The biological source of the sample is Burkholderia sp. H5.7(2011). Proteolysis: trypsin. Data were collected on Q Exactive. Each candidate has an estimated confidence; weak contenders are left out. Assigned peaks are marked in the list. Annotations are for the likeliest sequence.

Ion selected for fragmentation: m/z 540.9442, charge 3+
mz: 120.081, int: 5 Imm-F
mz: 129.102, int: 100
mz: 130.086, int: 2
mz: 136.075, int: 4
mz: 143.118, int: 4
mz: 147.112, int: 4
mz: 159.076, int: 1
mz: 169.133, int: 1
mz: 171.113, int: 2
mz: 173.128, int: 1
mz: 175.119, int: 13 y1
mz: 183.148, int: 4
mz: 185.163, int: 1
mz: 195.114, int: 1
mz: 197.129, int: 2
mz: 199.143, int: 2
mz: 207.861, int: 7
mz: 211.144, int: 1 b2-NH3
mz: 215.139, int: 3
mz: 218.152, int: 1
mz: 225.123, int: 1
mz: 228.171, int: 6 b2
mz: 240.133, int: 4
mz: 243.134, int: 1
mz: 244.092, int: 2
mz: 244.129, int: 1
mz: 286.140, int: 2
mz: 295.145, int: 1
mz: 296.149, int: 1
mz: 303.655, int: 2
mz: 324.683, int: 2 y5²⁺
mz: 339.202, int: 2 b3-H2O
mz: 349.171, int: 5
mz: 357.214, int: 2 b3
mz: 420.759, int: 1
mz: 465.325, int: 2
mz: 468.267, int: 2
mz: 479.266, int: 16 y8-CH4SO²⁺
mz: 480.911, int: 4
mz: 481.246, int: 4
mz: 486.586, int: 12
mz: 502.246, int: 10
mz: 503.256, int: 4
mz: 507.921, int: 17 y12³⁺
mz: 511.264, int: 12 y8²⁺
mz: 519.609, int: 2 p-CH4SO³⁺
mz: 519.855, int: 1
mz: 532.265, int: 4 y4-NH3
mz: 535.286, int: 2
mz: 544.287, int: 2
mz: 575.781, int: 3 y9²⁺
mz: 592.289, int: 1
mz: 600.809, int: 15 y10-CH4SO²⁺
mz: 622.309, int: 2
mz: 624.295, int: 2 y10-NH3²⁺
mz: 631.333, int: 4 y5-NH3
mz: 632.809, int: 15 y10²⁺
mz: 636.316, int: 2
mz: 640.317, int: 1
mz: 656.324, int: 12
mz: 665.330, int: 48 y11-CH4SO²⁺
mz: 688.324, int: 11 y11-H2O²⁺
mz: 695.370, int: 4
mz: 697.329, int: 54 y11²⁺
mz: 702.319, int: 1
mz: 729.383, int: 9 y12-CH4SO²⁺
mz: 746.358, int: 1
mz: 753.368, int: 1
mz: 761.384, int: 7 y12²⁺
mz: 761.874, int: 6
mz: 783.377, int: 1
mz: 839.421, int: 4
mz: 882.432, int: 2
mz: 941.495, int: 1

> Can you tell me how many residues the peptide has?
Residue count: 13.

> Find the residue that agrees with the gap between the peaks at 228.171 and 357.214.
Observed difference: 129.043. Matching residue: glutamate (E). Residue mass: 129.043.

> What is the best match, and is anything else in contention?
- VKENEPFEVAM[+15.9949]RR - 99%